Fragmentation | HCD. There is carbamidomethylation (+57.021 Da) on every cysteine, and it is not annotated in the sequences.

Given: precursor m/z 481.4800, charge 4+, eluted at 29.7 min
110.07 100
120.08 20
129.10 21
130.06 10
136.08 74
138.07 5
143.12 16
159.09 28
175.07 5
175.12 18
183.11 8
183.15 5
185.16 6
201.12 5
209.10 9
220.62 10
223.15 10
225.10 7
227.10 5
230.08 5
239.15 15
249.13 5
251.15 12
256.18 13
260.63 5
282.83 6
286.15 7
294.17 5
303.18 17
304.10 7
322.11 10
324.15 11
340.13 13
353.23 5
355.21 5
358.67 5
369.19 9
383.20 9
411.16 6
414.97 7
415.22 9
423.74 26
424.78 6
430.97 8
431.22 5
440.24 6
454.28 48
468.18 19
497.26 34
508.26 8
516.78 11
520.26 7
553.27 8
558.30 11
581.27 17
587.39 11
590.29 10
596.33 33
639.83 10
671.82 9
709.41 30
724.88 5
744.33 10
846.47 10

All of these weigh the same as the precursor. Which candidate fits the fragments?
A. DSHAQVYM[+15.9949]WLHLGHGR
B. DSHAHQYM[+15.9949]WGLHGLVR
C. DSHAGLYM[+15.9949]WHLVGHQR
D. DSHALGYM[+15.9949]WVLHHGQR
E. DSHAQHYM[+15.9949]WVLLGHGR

C: DSHAGLYM[+15.9949]WHLVGHQR.

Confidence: 99%
Peak labels: 175.12 y1, 303.18 y2, 440.24 y3, 220.62 y3²⁺, 497.26 y4, 249.13 y4²⁺, 596.33 y5, 709.41 y6, 355.21 y6²⁺, 846.47 y7, 423.74 y7²⁺, 282.83 y7³⁺, 516.78 y8²⁺, 590.29 y9²⁺, 671.82 y10²⁺, 430.97 y14⁴⁺, 340.13 b3, 411.16 b4, 468.18 b5, 581.27 b6, 744.33 b7, 286.15 y2-NH3, 415.22 y7-NH3²⁺, 508.26 y8-NH3²⁺, 558.30 y9-CH4SO²⁺, 639.83 y10-CH4SO²⁺, 322.11 b3-H2O, 175.07 a2, 553.27 a6, 209.10 int(HA), 223.15 int(HL-CO), 225.10 int(SH), 251.15 int(HL), 324.15 int(WH), 110.07 immonium H, 136.08 immonium Y, 159.09 immonium W, 431.22 y14⁴⁺+i